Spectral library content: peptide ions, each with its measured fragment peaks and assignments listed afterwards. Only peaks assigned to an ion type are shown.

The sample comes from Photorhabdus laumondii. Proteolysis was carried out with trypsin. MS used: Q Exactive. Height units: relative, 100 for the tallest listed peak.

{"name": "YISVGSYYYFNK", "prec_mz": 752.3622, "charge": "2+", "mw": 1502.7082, "peak_mz": [120.08, 129.10, 130.09, 136.08, 147.11, 159.11, 187.11, 201.12, 244.13, 249.16, 261.16, 262.12, 277.15, 283.14, 290.11, 299.14, 308.12, 311.14, 327.13, 346.18, 364.19, 391.20, 408.22, 414.17, 425.18, 445.25, 471.19, 490.20, 554.26, 571.29, 734.35, 897.42, 967.42, 984.45, 1023.46, 1024.44, 1041.47, 1140.54, 1209.56, 1210.55, 1227.57], "int": [2, 7, 2, 86, 3, 14, 5, 3, 5, 100, 10, 1, 29, 1, 3, 2, 2, 1, 4, 19, 11, 2, 14, 2, 2, 2, 4, 2, 1, 16, 9, 4, 2, 7, 1, 2, 30, 7, 2, 3, 40], "ann": ["imm. F", "y1-H2O", "y1-NH3", "imm. Y", "y1", "SV-CO internal", "SV internal", "IS internal", "y2-NH3", "a2", "y2", "FN internal", "b2", "YF-CO internal", "GSY-H2O internal", "YY-CO internal", "GSY internal", "YF internal", "YY internal", "b3-H2O", "b3", "y3-NH3", "y3", "SYY internal", "YFN internal", "b4-H2O", "GSYY internal", "YYY internal", "y4-NH3", "y4", "y5", "y6", "y7-NH3", "y7", "y8-H2O", "y8-NH3", "y8", "y9", "y10-H2O", "y10-NH3", "y10"]}
Confidence: high

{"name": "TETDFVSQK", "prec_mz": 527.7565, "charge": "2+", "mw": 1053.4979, "peak_mz": [74.06, 84.05, 84.08, 101.07, 102.06, 120.08, 129.10, 130.09, 147.11, 189.09, 199.07, 203.10, 213.09, 216.10, 217.08, 219.15, 231.10, 247.14, 257.16, 258.14, 263.10, 275.17, 332.14, 344.19, 345.18, 362.20, 364.15, 461.27, 463.22, 518.75, 576.23, 608.34, 675.30, 723.37, 806.40, 807.39, 824.41, 935.45, 953.45], "int": [27, 9, 5, 8, 7, 10, 17, 5, 14, 1, 2, 100, 5, 4, 5, 2, 58, 2, 4, 7, 2, 8, 3, 2, 3, 37, 11, 12, 4, 6, 2, 19, 2, 14, 3, 3, 58, 3, 3], "ann": ["a1", "imm. E-H2O", "imm. K-NH3", "imm. Q", "imm. E", "imm. F", "y1-H2O", "y1-NH3", "y1", "TD-CO internal", "TD-H2O internal", "a2", "b2-H2O", "SQ internal", "TD internal", "FV-CO internal", "b2", "FV internal", "y2-H2O", "y2-NH3", "DF internal", "y2", "b3", "y3-H2O", "y3-NH3", "y3", "TDF internal", "y4", "TDFV internal", "p-H2O^2", "b5-H2O", "y5", "b6-H2O", "y6", "y7-H2O", "y7-NH3", "y7", "y8-H2O", "y8"]}
Confidence: high

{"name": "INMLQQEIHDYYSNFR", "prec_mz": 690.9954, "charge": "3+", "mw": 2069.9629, "peak_mz": [175.12, 200.14, 211.11, 218.10, 228.13, 242.15, 246.09, 342.15, 359.18, 523.26, 551.24, 686.32, 727.33, 727.82, 736.33, 791.36, 791.85, 800.36, 849.39, 856.91, 922.43, 964.42, 970.93, 979.45, 1101.48, 1214.56, 1343.60, 1471.67], "int": [15, 15, 16, 9, 100, 8, 12, 13, 22, 13, 18, 15, 12, 20, 10, 23, 48, 16, 26, 30, 28, 33, 9, 17, 46, 19, 14, 12], "ann": ["y1", "a2", "b2-NH3", "NM-CO internal", "b2", "LQ internal", "NM internal", "b3-NH3", "b3", "y4", "y8^2", "y5", "y11-H2O^2", "y11-NH3^2", "y11^2", "y12-H2O^2", "y12-NH3^2", "y12^2", "y6", "y13^2", "y14^2", "y7", "y15-NH3^2", "y15^2", "y8", "y9", "y10", "y11"]}
Confidence: high